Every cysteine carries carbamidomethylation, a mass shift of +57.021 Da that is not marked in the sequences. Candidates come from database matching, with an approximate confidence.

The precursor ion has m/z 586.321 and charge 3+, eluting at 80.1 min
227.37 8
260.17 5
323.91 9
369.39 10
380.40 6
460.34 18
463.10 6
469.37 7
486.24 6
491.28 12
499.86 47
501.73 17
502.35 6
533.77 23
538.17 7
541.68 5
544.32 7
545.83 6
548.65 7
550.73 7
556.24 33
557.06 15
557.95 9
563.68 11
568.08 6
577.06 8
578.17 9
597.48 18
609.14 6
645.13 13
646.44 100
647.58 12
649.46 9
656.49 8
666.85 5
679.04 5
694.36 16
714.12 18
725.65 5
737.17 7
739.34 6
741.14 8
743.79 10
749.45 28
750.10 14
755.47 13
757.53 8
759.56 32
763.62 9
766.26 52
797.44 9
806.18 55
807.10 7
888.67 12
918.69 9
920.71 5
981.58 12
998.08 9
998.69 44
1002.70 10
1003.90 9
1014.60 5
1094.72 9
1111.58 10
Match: LLLEQSANEIWEAIK, 0.99
Monoisotopic mass: 1755.9407 Da | Explained intensity: 65% | Bond coverage: 11 of 14 | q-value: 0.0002 | Neutral mass: 1755.941 Da | Stretches of unproven order: L3-E4, S6-A7
Fragment annotation:
260.17,y2
460.34,y4
646.44,y5
323.91,y5++
759.56,y6
380.40,y6++
888.67,y7
1002.70,y8
501.73,y8++
645.13,y11++
766.26,y13++
227.37,b2
469.37,b4
597.48,b5
755.47,b7
998.69,b9
499.86,b9++
1111.58,b10
556.24,b10++
649.46,b11++
714.12,b12++
749.45,b13++
806.18,b14++
369.39,b7-H2O++
656.49,a6
647.58,y5 M+1

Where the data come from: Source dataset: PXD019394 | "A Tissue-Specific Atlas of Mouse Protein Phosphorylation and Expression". Taxonomy: Mus musculus. The sample: run type: fraction series; material: brain; extract: whole proteome, in-gel tryptic digest; fraction: 6. The digest was prepared with trypsin. The measurements used LTQ Orbitrap as the mass spectrometer and CID for fragmentation. MS2 resolution: low (0.5 m/z tolerance).